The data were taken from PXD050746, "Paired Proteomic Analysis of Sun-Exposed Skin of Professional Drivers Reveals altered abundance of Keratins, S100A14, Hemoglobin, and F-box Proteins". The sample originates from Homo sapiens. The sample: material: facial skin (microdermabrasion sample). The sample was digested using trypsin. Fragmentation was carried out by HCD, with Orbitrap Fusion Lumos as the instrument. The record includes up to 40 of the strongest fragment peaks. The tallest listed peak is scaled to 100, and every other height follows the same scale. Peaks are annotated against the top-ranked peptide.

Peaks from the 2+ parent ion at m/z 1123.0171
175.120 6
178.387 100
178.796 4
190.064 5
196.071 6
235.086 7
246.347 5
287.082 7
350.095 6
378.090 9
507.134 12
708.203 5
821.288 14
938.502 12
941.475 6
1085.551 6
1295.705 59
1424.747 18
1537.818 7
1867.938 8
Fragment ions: y1 (175.120), y8 (938.502), y9 (1085.551), y11 (1295.705), y12 (1424.747), y13 (1537.818), y16 (1867.938), b2 (378.090), b3 (507.134), b5 (708.203), b6 (821.288), a1 (190.064), a2 (350.095)
ID: (+57.02)-C(+57.02)C(+57.02)ESNLEPLFSGYIETLR
Confidence in the match: toss-up, 40%